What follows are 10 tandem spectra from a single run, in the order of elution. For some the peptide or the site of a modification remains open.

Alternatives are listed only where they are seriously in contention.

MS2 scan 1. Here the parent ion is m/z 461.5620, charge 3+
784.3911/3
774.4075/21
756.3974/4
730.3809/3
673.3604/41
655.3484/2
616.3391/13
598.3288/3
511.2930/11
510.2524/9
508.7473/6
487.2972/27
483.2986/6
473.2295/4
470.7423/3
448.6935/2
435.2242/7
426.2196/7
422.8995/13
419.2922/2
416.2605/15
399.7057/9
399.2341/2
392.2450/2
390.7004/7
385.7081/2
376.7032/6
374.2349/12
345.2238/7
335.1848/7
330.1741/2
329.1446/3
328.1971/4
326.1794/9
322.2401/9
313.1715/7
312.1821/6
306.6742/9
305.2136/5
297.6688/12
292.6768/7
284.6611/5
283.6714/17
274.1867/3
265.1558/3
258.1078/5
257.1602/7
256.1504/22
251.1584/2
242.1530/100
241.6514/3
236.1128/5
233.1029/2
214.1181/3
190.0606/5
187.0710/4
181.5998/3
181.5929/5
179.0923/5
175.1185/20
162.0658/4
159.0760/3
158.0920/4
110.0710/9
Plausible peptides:
  [TMTpro]-S[Phospho]HTGEAAAVR - firm
PTMs: a TMTpro tag on the N-terminus and phosphorylation on S1
Intensity explained: 49%
Species: Mus musculus
Stretches of unproven order: S1-H2
Identified fragments: 110.0710 (imm H), 158.0920 (y1-NH3), 159.0760 (internal TG), 175.1185 (y1), 187.0710 (internal GE), 214.1181 (internal AAA), 256.1504 (b2-H3PO4++), 257.1602 (y2-NH3), 258.1078 (internal GEA), 274.1867 (y2), 305.2136 (cleaved tag), 306.6742 (b3-H3PO4++), 328.1971 (y3-NH3), 329.1446 (internal GEAA), 335.1848 (b4-H3PO4++), 345.2238 (y3), 399.2341 (y4-NH3), 399.7057 (b5-H3PO4++), 416.2605 (y4), 435.2242 (b6-H3PO4++), 448.6935 (b5++), 470.7423 (b7-H3PO4++), 487.2972 (y5), 511.2930 (b2-H3PO4), 598.3288 (y6-H2O), 616.3391 (y6), 655.3484 (y7-H2O), 673.3604 (y7), 756.3974 (y8-H2O), 774.4075 (y8)

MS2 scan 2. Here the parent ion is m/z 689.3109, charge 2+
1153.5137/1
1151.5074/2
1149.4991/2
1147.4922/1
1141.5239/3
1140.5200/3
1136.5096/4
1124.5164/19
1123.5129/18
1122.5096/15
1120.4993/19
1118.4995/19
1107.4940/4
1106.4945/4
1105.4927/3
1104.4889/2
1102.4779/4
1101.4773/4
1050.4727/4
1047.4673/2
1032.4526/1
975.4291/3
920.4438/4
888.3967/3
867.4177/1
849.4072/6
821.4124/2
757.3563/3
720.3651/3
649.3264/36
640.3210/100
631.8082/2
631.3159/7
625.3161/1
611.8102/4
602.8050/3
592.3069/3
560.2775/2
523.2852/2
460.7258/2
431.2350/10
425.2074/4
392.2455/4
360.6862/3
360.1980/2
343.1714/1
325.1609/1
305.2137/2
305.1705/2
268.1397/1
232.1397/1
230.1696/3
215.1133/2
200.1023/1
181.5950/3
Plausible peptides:
  [TMTpro]-SMS[Phospho]QEAQRG - firm
PTMs: a TMTpro tag on the N-terminus and phosphorylation on S3
Intensity explained: 42%
Stretches of unproven order: S3-Q4, R8-G9
Identified fragments: 200.1023 (internal AQ), 215.1133 (y2-NH3), 232.1397 (y2), 305.2137 (cleaved tag), 343.1714 (y3-NH3), 360.1980 (y3), 392.2455 (b1), 431.2350 (y4), 523.2852 (b2), 560.2775 (y5), 592.3069 (b3-H3PO4), 602.8050 (b8-H3PO4++), 640.3210 (prec-H3PO4++), 720.3651 (b4-H3PO4), 757.3563 (y7-H3PO4), 849.4072 (b5-H3PO4), 888.3967 (y8-H3PO4), 920.4438 (b6-H3PO4)

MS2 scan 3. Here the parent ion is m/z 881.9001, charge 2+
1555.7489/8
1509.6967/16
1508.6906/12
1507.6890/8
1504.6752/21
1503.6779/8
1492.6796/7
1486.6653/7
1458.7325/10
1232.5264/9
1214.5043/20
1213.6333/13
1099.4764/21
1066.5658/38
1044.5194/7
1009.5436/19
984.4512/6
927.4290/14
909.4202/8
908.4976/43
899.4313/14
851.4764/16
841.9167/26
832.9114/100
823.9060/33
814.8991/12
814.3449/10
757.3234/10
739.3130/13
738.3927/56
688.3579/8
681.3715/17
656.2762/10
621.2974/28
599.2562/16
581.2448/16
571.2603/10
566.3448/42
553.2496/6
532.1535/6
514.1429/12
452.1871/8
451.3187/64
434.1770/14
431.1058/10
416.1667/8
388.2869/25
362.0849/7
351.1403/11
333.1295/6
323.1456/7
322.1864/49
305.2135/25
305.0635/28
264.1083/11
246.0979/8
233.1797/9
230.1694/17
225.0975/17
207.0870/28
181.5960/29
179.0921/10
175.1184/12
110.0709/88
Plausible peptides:
  [TMTpro]-QGS[Phospho]EIQDSPDFR - good
PTMs: a TMTpro tag on the N-terminus and phosphorylation on S3
Intensity explained: 19%
Species: Mus musculus
Stretches of unproven order: Q1-I5, Q6-D7, S8-D10
Identified fragments: 175.1184 (y1), 305.2135 (cleaved tag), 322.1864 (y2), 621.2974 (y5), 688.3579 (b4-H3PO4), 832.9114 (prec-H3PO4++), 899.4313 (b5), 1044.5194 (b7-H3PO4)

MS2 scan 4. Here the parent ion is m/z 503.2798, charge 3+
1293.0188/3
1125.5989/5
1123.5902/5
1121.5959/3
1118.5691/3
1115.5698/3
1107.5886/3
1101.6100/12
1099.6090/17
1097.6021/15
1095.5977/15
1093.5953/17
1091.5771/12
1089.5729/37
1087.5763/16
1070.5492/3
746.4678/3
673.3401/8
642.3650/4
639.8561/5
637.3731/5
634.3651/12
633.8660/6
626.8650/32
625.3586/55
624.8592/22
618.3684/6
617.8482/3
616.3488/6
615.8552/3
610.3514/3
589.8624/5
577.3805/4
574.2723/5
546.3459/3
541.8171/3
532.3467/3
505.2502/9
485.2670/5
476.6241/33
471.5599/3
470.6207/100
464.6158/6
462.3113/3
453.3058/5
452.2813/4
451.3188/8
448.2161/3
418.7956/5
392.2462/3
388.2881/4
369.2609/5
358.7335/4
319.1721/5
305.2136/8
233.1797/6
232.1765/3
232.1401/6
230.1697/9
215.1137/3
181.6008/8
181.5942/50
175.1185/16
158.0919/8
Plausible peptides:
  [TMTpro]-K[TMTpro]VS[Phospho]WSGR - firm
PTMs: a TMTpro tag on the N-terminus, a TMTpro tag on K1 and phosphorylation on S3
Intensity explained: 29%
Species: Mus musculus
Stretches of unproven order: none
Identified fragments: 158.0919 (y1-NH3), 175.1185 (y1), 215.1137 (y2-NH3), 232.1401 (y2), 305.2136 (cleaved tag), 319.1721 (y3), 369.2609 (b1++), 418.7956 (b2++), 453.3058 (b3-H3PO4++), 470.6207 (prec-H3PO4+++), 505.2502 (y4), 546.3459 (b4-H3PO4++), 574.2723 (y5-H3PO4), 589.8624 (b5-H3PO4++), 618.3684 (b6-H3PO4++), 673.3401 (y6-H3PO4)

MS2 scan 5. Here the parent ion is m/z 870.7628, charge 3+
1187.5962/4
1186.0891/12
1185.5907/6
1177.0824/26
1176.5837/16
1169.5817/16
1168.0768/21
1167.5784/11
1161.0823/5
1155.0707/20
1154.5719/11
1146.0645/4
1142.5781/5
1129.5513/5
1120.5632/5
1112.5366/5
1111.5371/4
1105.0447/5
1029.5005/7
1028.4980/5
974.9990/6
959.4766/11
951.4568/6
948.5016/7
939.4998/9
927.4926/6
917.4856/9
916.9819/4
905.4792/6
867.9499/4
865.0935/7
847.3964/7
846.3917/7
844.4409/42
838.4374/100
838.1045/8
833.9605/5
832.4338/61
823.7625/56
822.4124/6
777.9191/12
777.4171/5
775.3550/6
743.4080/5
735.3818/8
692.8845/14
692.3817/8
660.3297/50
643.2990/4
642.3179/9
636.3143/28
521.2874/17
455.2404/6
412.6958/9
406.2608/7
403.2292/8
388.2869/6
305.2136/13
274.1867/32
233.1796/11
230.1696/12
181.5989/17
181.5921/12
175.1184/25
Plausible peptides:
  [TMTpro]-TDDVSEK[TMTpro]TS[Phospho]LADQEEVR - good
PTMs: a TMTpro tag on the N-terminus, a TMTpro tag on K7 and phosphorylation on S9
Intensity explained: 32%
Species: Mus musculus
Stretches of unproven order: T8-S9, Q13-E14
Identified fragments: 175.1184 (y1), 274.1867 (y2), 305.2136 (cleaved tag), 403.2292 (y3), 406.2608 (b1), 521.2874 (b2), 636.3143 (b3), 642.3179 (y5-H2O), 643.2990 (y5-NH3), 660.3297 (y5), 692.3817 (b7++), 735.3818 (b4), 775.3550 (y6), 777.4171 (b9-H3PO4++), 822.4124 (b5), 833.9605 (b10-H3PO4++), 838.1045 (prec-H3PO4+++), 846.3917 (y7), 865.0935 (prec-NH3+++), 951.4568 (b6), 959.4766 (y8), 1028.4980 (y9-H3PO4), 1029.5005 (y9-H3PO4 isotope), 1129.5513 (y10-H3PO4)

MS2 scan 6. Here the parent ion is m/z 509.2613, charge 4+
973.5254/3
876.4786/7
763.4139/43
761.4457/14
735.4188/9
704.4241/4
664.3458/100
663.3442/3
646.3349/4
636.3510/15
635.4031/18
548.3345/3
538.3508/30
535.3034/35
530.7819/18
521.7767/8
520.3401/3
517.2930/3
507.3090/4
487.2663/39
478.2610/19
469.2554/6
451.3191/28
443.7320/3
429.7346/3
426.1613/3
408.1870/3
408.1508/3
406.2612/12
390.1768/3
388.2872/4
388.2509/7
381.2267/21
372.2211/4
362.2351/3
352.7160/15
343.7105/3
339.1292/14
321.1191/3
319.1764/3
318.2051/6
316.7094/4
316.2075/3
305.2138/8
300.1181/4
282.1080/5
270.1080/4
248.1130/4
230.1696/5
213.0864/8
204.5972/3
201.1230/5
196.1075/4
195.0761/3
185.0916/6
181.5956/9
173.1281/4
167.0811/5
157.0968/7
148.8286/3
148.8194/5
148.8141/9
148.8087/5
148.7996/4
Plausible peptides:
  [TMTpro]-TEEVLSPDGS[Phospho]PSK[TMTpro] - firm
PTMs: a TMTpro tag on the N-terminus, phosphorylation on S10 and a TMTpro tag on K13
Intensity explained: 75%
Species: Mus musculus
Stretches of unproven order: L5-S10
Identified fragments: 157.0968 (internal SP-CO), 167.0811 (internal SP-H2O), 173.1281 (internal LS-CO), 185.0916 (internal SP), 201.1230 (internal LS), 213.0864 (internal PD), 270.1080 (internal PDG), 282.1080 (internal SPD-H2O), 300.1181 (internal SPD), 305.2138 (cleaved tag), 318.2051 (y3++), 352.7160 (y4-H3PO4++), 381.2267 (y5-H3PO4++), 406.2612 (b1), 451.3191 (y1), 487.2663 (y7-H3PO4++), 507.3090 (a2), 517.2930 (b2-H2O), 520.3401 (y2-H2O), 530.7819 (y8-H3PO4++), 535.3034 (b2), 538.3508 (y2), 635.4031 (y3), 636.3510 (a3), 646.3349 (b3-H2O), 664.3458 (b3), 704.4241 (y4-H3PO4), 735.4188 (a4), 761.4457 (y5-H3PO4), 763.4139 (b4), 876.4786 (y6-H3PO4), 973.5254 (y7-H3PO4)

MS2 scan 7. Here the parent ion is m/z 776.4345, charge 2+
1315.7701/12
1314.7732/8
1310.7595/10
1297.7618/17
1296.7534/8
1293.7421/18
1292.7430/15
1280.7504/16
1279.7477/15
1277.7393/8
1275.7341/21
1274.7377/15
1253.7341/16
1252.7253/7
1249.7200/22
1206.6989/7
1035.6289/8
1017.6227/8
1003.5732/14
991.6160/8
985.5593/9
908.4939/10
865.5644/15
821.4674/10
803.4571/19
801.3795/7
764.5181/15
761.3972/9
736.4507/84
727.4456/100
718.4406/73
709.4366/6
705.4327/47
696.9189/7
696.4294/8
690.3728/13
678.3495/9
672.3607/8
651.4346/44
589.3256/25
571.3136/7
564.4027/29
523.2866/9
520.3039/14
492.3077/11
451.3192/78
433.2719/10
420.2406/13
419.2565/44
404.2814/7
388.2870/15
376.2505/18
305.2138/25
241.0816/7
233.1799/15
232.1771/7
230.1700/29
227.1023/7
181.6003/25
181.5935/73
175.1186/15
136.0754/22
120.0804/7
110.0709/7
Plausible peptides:
  [TMTpro]-NTS[Phospho]TLSLK[TMTpro] - firm
PTMs: a TMTpro tag on the N-terminus, phosphorylation on S3 and a TMTpro tag on K8
Intensity explained: 36%
Species: Mus musculus
Stretches of unproven order: none
Identified fragments: 305.2138 (cleaved tag), 419.2565 (b1), 451.3192 (y1), 492.3077 (a2), 520.3039 (b2), 564.4027 (y2), 589.3256 (b3-H3PO4), 651.4346 (y3), 690.3728 (b4-H3PO4), 727.4456 (prec-H3PO4++), 764.5181 (y4), 803.4571 (b5-H3PO4), 865.5644 (y5), 1003.5732 (b7-H3PO4), 1035.6289 (y7-H3PO4)

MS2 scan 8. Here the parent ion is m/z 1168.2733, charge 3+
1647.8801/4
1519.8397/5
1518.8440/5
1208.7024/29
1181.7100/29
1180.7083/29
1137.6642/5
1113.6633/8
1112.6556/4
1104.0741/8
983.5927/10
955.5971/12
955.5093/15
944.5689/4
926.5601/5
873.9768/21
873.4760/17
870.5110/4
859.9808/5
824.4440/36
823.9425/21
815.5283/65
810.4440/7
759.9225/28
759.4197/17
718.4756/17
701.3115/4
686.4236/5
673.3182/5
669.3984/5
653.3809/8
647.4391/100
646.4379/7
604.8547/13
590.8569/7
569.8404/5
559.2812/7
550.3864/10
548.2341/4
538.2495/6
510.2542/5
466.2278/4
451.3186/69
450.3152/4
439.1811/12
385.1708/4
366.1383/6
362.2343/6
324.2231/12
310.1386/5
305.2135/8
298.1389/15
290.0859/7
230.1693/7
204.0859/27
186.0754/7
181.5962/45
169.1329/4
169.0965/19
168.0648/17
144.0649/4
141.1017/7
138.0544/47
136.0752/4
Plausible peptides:
  [TMTpro]-GPARPSLPGAPPDEVYLSDS[Phospho]PAEPAPVK[TMTpro] - fair
  [TMTpro]-GPARPSLPGAPPDEVYLS[Phospho]DSPAEPAPVK[TMTpro] - speculative
  [TMTpro]-GPARPSLPGAPPDEVY[Phospho]LSDSPAEPAPVK[TMTpro] - speculative
The peaks do not settle the modification site.
Species: Mus musculus
Identified fragments for the leading candidate: 136.0752 (imm Y), 141.1017 (internal PA-CO), 169.0965 (internal PA), 298.1389 (internal PAE), 305.2135 (cleaved tag), 310.1386 (internal PPD), 324.2231 (y3++), 362.2343 (b1), 439.1811 (internal PPDE), 451.3186 (y1), 466.2278 (internal PAEPA), 538.2495 (internal PPDEV), 550.3864 (y2), 604.8547 (b10++), 647.4391 (y3), 653.3809 (b11++), 669.3984 (b4-NH3), 686.4236 (b4), 701.3115 (internal PPDEVY), 718.4756 (y4), 759.4197 (b13++), 759.9225 (b13++ isotope), 815.5283 (y5), 823.9425 (b14++), 824.4440 (b14++ isotope), 870.5110 (b6), 873.4760 (b15++), 873.9768 (b15++ isotope), 926.5601 (y6-H2O), 944.5689 (y6), 955.5971 (a7), 983.5927 (b7), 1104.0741 (b19-NH3++), 1112.6556 (y8), 1137.6642 (b9), 1180.7083 (a10), 1181.7100 (a10 isotope), 1208.7024 (b10)

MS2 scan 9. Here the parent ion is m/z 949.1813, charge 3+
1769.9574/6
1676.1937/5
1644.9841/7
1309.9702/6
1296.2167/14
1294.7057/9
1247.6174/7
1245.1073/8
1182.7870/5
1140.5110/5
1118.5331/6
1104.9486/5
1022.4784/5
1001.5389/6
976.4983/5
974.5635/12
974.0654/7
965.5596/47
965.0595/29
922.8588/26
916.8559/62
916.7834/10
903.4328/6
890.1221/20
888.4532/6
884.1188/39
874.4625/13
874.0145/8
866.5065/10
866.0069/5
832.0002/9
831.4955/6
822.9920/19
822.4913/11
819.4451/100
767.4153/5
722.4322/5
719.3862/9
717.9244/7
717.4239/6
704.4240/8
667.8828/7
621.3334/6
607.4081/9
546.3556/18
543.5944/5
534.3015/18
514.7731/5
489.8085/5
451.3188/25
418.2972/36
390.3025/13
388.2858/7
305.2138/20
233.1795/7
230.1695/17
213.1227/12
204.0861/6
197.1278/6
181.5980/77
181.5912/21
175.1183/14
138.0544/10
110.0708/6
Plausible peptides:
  [TMTpro]-LQTGDPTSPIK[TMTpro]LSPT[Phospho]SPVYR - tentative
  [TMTpro]-LQTGDPTSPIK[TMTpro]LSPTS[Phospho]PVYR - speculative
  [TMTpro]-LQTGDPTSPIK[TMTpro]LS[Phospho]PTSPVYR - speculative
The peaks do not settle the modification site.
Species: Mus musculus
Identified fragments for the leading candidate: 175.1183 (y1), 305.2138 (cleaved tag), 390.3025 (a1), 418.2972 (b1), 534.3015 (y4), 546.3556 (b2), 621.3334 (y5), 704.4240 (b4), 717.4239 (y10-H3PO4++), 717.9244 (y10-H3PO4++ isotope), 819.4451 (b5), 822.4913 (y12-H3PO4++), 822.9920 (y12-H3PO4++ isotope), 866.0069 (y13-H3PO4++), 866.5065 (y13-H3PO4++ isotope), 874.0145 (b11++), 888.4532 (y8-H3PO4), 965.0595 (b13-H2O++), 965.5596 (b13-NH3++), 974.0654 (b13++), 974.5635 (b13++ isotope), 1001.5389 (y9-H3PO4)

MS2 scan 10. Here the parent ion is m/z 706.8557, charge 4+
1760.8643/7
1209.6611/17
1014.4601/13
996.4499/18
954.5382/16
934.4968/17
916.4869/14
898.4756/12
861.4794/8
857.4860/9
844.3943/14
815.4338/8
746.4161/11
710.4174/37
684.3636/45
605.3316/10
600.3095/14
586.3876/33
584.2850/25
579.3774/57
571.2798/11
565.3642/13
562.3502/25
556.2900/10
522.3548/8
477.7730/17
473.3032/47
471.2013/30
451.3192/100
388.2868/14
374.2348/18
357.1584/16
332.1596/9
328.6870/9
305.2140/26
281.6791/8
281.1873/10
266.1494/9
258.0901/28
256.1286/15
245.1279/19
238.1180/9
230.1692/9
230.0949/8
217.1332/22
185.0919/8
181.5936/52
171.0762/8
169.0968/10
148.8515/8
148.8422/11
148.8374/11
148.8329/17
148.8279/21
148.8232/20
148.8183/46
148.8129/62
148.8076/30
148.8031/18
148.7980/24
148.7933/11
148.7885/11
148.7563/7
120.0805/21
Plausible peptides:
  [TMTpro]-S[Phospho]VLC[Carbamidomethyl]STPC[Carbamidomethyl]VNIPASPFMQK[TMTpro] - firm
PTMs: a TMTpro tag on the N-terminus, phosphorylation on S1, carbamidomethylation on C4, carbamidomethylation on C8 and a TMTpro tag on K19
Intensity explained: 58%
Species: Mus musculus
Stretches of unproven order: S1-V2, S5-I11, P12-S14
Identified fragments: 120.0805 (imm F), 169.0968 (internal PA), 185.0919 (internal SP), 217.1332 (internal PF-CO), 230.0949 (internal PC[Carbamidomethyl]-CO), 238.1180 (internal PAS-H2O), 245.1279 (internal PF), 256.1286 (internal PAS), 258.0901 (internal PC[Carbamidomethyl]), 281.6791 (y2-NH3++), 305.2140 (cleaved tag), 332.1596 (internal SPF), 357.1584 (internal PC[Carbamidomethyl]V), 451.3192 (y1), 471.2013 (internal PC[Carbamidomethyl]VN), 473.3032 (b2-H3PO4), 477.7730 (y5++), 562.3502 (y2-NH3), 571.2798 (b2), 579.3774 (y2), 584.2850 (internal PC[Carbamidomethyl]VNI), 586.3876 (b3-H3PO4), 605.3316 (y8++), 684.3636 (b3), 710.4174 (y3), 746.4161 (b4-H3PO4), 844.3943 (b4), 857.4860 (y4), 934.4968 (b6-H3PO4), 954.5382 (y5), 1014.4601 (b6-H2O), 1209.6611 (y8)

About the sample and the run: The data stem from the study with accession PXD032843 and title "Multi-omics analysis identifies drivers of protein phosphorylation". organism=Mus musculus. Sample details: strain: Collaborative Cross strains (mixed in multiplex); material: heart; treatment: fasted 6 hours; extract: Fe-NTA phosphopeptide enrichment; multiplexed samples: male and female mice of 58 Collaborative Cross strains plus pooled reference. The protease here was trypsin. Ions fragmented via HCD.